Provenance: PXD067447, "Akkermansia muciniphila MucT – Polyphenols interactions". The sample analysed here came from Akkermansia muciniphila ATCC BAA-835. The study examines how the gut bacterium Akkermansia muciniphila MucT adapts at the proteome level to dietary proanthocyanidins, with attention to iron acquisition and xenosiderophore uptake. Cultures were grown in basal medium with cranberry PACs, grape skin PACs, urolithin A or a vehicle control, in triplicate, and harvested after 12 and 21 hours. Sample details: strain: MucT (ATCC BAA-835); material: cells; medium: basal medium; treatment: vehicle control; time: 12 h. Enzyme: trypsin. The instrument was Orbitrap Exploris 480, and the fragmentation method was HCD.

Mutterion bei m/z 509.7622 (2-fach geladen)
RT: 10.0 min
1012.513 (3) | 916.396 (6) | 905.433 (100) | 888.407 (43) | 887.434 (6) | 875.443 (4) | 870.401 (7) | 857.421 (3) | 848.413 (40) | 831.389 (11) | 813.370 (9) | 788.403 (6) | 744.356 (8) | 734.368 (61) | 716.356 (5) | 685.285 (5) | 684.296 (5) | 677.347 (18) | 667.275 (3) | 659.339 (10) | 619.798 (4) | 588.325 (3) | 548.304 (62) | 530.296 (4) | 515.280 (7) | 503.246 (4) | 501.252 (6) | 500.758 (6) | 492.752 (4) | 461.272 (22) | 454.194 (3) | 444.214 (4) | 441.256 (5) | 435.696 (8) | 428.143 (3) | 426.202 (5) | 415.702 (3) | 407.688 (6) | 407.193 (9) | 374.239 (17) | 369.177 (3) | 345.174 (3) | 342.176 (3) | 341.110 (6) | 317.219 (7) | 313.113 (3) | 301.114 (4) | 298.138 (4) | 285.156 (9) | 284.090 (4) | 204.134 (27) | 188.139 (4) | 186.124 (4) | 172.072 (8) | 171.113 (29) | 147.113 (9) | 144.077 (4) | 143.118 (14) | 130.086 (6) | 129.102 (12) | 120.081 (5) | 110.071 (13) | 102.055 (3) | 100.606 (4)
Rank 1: LGNGESSGLGK (99%)
Modified residues: none
Elemental formula: C41H71N13O17
Explained intensity: 78%
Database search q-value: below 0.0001
Precursor neutral mass: 1017.510 Da
Identified fragments: 147.113 = y1 +K | 204.134 = y2 +G | 317.219 = y3 +L | 374.239 = y4 +G | 461.272 = y5 +S | 548.304 = y6 +S | 677.347 = y7 +E | 734.368 = y8 +G | 848.413 = y9 +N | 905.433 = y10 +G | 171.113 = b2 +LG | 285.156 = b3 +N | 342.176 = b4 +G | 129.102 = y1-18 | 130.086 = y1-17 | 186.124 = y2-18 | 530.296 = y6-18 | 659.339 = y7-18 | 716.356 = y8-18 | 831.389 = y9-17 | 415.702 = y9-18^2 | 888.407 = y10-17 | 444.214 = y10-18^2 | 454.194 = b5-17 | 684.296 = b8-18 | 685.285 = b8-17 | 143.118 = a2 | 500.758 = p-18^2 | 501.252 = p-17^2 | 144.077 = int(GN-28) | 172.072 = int(GN) | 301.114 = int(NGE) | 345.174 = int(SSGL) | 102.055 = Imm-E